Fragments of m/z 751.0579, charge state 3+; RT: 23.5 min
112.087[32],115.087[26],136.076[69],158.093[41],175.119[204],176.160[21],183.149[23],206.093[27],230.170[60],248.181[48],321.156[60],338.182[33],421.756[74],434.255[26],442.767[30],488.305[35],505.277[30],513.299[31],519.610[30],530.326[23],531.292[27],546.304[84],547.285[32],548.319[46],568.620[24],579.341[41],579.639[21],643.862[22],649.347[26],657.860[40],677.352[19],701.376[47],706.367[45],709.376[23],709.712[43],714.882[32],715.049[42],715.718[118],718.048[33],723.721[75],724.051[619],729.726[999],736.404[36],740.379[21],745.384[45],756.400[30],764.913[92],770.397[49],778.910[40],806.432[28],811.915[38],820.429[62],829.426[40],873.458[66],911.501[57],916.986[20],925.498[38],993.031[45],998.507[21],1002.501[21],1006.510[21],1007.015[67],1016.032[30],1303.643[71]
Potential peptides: {"(tmt)-SGRPTRPGFEGGQM(ox)PLYR": "90%"}
PTMs: a TMT 6/10/11-plex tag on the N-terminus and oxidation on M14
Explained intensity: 49%
Neutral mass: 2250.152 Da
Stretches of unproven order: S1-R3, P4-R6, P7-E10, P15-L16
Fragment matches:
* 112.087 = Imm-R-NH3
* 136.076 = Imm-Y
* 158.093 = y1-NH3
* 175.119 = y1
* 230.170 = intact tag
* 321.156 = y2-NH3
* 338.182 = y2
* 434.255 = b6-NH3(2+)
* 442.767 = b6(2+)
* 513.299 = b3-NH3
* 530.326 = b3
* 531.292 = y4-NH3
* 548.319 = y4
* 649.347 = b10-NH3(2+)
* 657.860 = b10(2+)
* 706.367 = b12-NH3(2+)
* 714.882 = b12(2+)
* 729.726 = parent-CH4SO(3+)
* 745.384 = parent-NH3(3+)
* 770.397 = b13-NH3(2+)
* 778.910 = b13(2+)
* 873.458 = y8-CH4SO
* 1002.501 = y9-CH4SO
* 1303.643 = y12-CH4SO

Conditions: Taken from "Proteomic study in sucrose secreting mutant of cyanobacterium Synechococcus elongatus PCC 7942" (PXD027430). Source organism: Synechococcus elongatus PCC 7942 = FACHB-805. Experimental condition: strain: PCC 7942. Proteins were cut into peptides with trypsin. Instrument used: Q Exactive HF.